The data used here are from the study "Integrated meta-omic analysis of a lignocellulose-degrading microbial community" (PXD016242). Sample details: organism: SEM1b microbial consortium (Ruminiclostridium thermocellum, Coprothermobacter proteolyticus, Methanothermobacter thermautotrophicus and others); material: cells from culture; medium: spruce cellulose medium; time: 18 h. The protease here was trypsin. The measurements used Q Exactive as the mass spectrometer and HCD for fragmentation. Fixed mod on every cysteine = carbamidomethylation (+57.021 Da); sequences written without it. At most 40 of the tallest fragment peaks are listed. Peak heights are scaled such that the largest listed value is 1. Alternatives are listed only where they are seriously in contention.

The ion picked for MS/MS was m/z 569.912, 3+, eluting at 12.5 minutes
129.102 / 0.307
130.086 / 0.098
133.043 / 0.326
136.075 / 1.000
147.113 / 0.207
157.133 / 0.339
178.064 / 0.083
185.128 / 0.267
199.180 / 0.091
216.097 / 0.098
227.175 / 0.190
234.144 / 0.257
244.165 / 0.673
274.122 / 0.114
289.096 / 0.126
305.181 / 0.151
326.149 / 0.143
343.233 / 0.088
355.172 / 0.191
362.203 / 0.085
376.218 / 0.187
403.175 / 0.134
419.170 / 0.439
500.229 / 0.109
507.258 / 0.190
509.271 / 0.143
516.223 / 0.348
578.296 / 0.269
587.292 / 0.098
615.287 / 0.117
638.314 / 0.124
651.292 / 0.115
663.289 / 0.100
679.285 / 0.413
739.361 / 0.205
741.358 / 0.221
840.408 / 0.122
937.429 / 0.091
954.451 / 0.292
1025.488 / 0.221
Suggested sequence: RM[Oxidation]DPYCQYAMAASK
Confidence in the match: 99%
Cleavages seen: 10 of 13
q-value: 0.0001
Species: Acetivibrio thermocellus
Annotated peaks: 136.075 -> immonium Y, 419.170 -> b3, 679.285 -> b5, 516.223 -> b4, 133.043 -> immonium C(cam), 129.102 -> y1-H2O, 578.296 -> y6, 234.144 -> y2, 741.358 -> y7, 147.113 -> y1, 355.172 -> b3-CH4SO, 507.258 -> y5, 376.218 -> y4, 305.181 -> y3, 289.096 -> internal-CQ, 615.287 -> b5-CH4SO, 651.292 -> a5, 274.122 -> internal-AMA, 130.086 -> y1-NH3